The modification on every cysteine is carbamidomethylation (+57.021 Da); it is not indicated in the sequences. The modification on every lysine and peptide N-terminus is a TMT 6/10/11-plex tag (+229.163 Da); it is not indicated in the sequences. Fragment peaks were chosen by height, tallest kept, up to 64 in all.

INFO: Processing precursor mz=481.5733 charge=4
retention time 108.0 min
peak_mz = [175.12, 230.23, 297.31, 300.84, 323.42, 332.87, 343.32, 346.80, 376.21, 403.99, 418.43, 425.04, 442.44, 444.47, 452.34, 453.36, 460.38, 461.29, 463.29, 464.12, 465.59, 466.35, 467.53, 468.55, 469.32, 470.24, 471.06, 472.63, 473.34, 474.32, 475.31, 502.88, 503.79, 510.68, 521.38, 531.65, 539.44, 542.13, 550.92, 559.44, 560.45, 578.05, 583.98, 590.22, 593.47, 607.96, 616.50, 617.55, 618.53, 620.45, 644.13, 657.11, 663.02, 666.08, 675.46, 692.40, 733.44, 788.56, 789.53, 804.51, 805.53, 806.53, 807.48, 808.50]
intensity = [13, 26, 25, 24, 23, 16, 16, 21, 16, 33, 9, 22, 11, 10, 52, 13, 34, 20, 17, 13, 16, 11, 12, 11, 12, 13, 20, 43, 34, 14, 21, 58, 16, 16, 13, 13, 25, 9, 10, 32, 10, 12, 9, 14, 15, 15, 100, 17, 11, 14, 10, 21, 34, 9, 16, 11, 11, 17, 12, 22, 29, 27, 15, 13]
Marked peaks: 376.21 y1, 733.44 y2, 502.88 y5^2, 559.44 y6^2, 616.50 y7^2, 666.08 y8^2, 343.32 b1, 593.47 b3, 297.31 b3^2, 692.40 b4, 346.80 b4^2, 403.99 b5^2, 460.38 b6^2, 539.44 b8^2, 452.34 a2
ID: IHLVNLTGLKK [confident]
Modified residues: only the fixed ones; Molecular formula: C81[13C]12H162N19[15N]3O20; Calculated monoisotopic mass: 1922.2649 Da; Precursor error: -0.4 ppm; Backbone bonds with an ion: 8 of 10; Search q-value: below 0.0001; Order not shown by the fragments: H2-L3, T7-G8

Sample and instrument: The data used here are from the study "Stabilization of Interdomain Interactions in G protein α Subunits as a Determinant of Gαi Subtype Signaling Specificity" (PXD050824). The material is from Homo sapiens. For digestion, trypsin was used. Setup: Orbitrap Fusion, CID. The fragment scans are low resolution (about ±0.5 m/z).